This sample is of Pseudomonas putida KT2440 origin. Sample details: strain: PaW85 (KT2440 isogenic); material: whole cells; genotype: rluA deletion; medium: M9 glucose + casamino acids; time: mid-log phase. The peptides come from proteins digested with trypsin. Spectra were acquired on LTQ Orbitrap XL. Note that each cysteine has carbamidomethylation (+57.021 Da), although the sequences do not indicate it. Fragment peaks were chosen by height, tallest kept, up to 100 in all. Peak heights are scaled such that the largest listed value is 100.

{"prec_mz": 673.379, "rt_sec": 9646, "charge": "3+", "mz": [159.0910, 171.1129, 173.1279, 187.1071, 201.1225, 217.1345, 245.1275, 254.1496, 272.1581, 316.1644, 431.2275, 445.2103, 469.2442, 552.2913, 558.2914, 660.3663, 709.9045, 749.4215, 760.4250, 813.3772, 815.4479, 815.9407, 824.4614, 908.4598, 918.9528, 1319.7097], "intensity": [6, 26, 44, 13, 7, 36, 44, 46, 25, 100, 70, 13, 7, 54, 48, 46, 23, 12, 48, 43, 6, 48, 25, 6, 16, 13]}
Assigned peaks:
- 749.4215: y7+
- 1319.7097: y14+
- 660.3663: y14++
- 709.9045: y15++
- 760.4250: y16++
- 824.4614: y17++
- 171.1129: b2+
- 272.1581: b3+
- 815.4479: y17-H2O++
- 815.9407: y17-NH3++
- 254.1496: b3-H2O+
Assignment: VATVQTVGGSGALKVGADFLK (prob. 90%)
Formula: C90H152N24O28
Theoretical neutral mass: 2017.1208 Da
Explained intensity: 39%
Cleavages seen: 7 of 20
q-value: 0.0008
Species: Pseudomonas putida
Stretches of unproven order: V1-A2, G8-K14, V15-K21